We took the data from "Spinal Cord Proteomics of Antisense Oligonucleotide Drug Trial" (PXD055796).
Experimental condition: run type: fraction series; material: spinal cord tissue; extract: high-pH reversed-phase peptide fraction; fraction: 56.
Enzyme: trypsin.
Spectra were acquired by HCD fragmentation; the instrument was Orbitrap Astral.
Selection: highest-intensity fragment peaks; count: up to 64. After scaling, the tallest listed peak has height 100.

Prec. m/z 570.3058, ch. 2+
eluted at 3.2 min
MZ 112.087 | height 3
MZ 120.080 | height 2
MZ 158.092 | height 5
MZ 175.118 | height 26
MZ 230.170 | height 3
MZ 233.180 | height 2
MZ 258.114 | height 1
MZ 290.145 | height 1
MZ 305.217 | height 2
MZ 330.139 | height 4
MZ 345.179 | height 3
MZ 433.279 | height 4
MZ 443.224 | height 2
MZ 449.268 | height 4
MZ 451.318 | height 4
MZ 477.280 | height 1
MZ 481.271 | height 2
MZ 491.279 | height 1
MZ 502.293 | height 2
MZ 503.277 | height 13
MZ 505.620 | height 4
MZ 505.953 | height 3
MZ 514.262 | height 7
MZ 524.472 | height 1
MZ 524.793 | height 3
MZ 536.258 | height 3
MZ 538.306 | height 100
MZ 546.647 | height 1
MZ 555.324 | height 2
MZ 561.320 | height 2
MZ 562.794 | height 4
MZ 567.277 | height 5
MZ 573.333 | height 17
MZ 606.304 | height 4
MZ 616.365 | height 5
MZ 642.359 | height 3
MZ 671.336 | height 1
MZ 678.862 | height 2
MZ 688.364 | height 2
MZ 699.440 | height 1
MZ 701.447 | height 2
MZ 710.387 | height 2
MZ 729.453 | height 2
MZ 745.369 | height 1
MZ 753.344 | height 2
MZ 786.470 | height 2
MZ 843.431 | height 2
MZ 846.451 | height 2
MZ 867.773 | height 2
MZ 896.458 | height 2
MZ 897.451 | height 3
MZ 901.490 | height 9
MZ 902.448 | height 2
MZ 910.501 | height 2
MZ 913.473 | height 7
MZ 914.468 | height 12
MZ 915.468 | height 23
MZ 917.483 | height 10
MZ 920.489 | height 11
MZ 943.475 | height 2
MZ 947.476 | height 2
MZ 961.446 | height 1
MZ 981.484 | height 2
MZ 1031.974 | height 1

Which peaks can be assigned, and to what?
| m/z | ion |
|---|---|
| 175.118 | y1 +R |
| 290.145 | y2 +D |
| 573.333 | y5 +LLG |
| 688.364 | y6 +D |
| 567.277 | b2 +[TMTpro]-M[Oxidation]D |
| 158.092 | y1-NH3 |
| 330.139 | y3-NH3 |
| 443.224 | y4-NH3 |
| 555.324 | y5-H2O |
| 671.336 | y6-NH3 |
| 503.277 | b2-CH4SO |
| 616.365 | b3-CH4SO |
| 786.470 | b5-CH4SO |
| 901.490 | b6-CH4SO |
| 947.476 | b6-H2O |
| 538.306 | p-CH4SO 2+ |
| 112.087 | imm. R-NH3 |

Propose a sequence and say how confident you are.
- [TMTpro]-M[Oxidation]DLLGDR: very strong